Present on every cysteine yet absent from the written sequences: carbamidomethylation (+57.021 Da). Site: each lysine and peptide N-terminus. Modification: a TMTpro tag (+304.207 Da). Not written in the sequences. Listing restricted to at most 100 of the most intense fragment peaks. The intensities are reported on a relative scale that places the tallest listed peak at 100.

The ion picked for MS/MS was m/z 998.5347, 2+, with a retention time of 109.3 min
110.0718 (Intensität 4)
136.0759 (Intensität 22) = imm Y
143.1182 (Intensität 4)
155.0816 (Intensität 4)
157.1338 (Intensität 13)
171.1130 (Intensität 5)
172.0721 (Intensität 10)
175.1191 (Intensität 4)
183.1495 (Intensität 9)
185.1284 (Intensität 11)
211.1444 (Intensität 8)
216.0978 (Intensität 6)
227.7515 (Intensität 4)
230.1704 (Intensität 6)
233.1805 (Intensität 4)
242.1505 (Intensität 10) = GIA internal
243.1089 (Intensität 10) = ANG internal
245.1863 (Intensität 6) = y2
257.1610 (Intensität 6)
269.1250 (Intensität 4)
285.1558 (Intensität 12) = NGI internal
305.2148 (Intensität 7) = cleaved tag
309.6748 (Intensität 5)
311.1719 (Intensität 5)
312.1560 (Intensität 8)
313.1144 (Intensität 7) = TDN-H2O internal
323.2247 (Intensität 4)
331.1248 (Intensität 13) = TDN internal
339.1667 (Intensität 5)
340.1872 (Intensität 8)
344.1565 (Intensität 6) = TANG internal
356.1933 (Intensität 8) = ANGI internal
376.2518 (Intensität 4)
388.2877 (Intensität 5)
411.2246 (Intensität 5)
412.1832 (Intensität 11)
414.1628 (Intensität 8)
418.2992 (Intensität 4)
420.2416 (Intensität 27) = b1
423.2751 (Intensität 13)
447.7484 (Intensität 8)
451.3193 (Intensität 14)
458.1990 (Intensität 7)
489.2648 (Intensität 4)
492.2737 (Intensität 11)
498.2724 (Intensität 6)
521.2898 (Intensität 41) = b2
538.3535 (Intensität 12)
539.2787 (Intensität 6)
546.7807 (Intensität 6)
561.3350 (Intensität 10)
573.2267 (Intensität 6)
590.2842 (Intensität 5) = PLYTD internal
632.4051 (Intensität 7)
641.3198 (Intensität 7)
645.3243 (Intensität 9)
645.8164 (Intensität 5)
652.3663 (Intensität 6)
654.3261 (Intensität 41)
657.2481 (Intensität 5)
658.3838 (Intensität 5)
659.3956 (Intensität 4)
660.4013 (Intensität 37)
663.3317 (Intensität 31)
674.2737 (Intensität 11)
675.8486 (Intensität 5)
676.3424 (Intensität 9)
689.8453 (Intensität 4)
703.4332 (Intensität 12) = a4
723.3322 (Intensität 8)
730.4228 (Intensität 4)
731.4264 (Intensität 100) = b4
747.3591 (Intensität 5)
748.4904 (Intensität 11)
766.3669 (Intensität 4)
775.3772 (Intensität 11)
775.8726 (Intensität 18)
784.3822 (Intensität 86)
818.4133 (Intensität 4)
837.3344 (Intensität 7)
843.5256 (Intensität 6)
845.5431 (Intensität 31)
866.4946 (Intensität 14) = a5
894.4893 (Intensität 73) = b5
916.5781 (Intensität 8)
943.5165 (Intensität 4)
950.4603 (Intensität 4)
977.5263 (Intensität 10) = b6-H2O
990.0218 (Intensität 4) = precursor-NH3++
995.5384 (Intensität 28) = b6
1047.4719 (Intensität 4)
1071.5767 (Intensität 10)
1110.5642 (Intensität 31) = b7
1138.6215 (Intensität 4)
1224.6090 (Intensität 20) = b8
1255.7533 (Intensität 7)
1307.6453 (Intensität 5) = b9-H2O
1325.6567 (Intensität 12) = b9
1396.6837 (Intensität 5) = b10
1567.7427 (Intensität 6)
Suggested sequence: DTPLYTDNTANGIALL, 99%
Chemical formula: C82[13C]7H143N19[15N]2O30 | Calculated monoisotopic mass: 1995.0485 Da | Precursor mass error: +3.2 ppm | Explained intensity: 41% | Bond coverage: 10 of 15 | Taxon: Homo sapiens | Observed mass: 1995.055 Da

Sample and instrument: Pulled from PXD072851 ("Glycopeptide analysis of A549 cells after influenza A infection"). The sample: organism: Homo sapiens; influenza A virus; strain: A549; material: cells; fraction: F14. The sample was digested using trypsin. The fragments were produced by HCD.